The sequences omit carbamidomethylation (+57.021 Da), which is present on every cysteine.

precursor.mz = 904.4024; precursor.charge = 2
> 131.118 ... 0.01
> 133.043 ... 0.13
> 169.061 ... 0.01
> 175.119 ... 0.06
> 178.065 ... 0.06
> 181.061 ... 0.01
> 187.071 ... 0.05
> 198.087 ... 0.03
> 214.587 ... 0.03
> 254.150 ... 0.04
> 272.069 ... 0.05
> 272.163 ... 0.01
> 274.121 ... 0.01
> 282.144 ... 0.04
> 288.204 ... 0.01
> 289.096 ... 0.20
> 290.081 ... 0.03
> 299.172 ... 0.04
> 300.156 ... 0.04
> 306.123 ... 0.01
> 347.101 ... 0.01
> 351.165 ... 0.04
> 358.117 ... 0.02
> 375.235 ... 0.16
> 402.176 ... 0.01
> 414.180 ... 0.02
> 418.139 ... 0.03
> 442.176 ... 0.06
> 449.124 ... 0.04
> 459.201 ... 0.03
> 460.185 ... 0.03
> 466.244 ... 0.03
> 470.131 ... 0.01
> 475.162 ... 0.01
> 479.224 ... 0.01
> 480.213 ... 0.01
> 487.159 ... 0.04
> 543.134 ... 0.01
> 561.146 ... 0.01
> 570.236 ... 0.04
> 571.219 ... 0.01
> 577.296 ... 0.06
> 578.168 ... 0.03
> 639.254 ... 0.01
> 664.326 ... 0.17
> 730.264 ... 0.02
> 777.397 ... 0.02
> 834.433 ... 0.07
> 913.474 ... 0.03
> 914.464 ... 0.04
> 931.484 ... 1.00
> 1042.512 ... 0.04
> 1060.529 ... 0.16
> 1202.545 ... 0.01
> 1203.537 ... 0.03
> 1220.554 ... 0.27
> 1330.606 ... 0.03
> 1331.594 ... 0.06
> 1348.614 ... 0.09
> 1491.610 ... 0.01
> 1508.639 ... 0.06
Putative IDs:
1. EGICQCEPGLSSDSLR	secure, 99%
Mods: only the fixed ones
Formula: C71H118N22O29S2
Monoisotopic mass: 1806.7876 Da
Precursor error: +1.4 ppm
Intensity explained: 87%
Bond coverage: 12 of 15
Source protein: Apple domain-containing protein (DPMN_062230, A0A9D4C9F4)
Protein positions: 200-215
Species: Dreissena polymorpha
Order not shown by the fragments: E1-G2, G9-L10, S12-D13
Annotated peaks:
931.484  y9+
1220.554  y11+
289.096  internal CQ
664.326  y6+
1060.529  y10+
375.235  y3+
133.043  imm(C(cam))
1348.614  y12+
834.433  y8+
175.119  y1+
1331.594  y12-NH3+
577.296  y5+
1508.639  y13+
442.176  b4-H2O+
187.071  b2+
272.069  internal CE-H2O
449.124  internal CQC
282.144  b3-H2O+
570.236  b5-H2O+
1042.512  y10-H2O+
300.156  b3+
914.464  y9-NH3+
578.168  internal CQCE
290.081  internal CE
459.201  internal GICQ
418.139  internal QCE
913.474  y9-H2O+
1203.537  y11-NH3+
460.185  b4+
466.244  y9++
1330.606  y12-H2O+
730.264  b6-H2O+
288.204  y2+
571.219  b5-NH3+
274.121  internal IC
1491.610  y13-NH3+
272.163  a3+
1202.545  y11-H2O+
169.061  b2-H2O+

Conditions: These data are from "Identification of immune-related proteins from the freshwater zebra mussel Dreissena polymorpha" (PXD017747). Species of origin: Dreissena polymorpha. The protease used was trypsin. The experiment used Q Exactive HF as its mass spectrometer.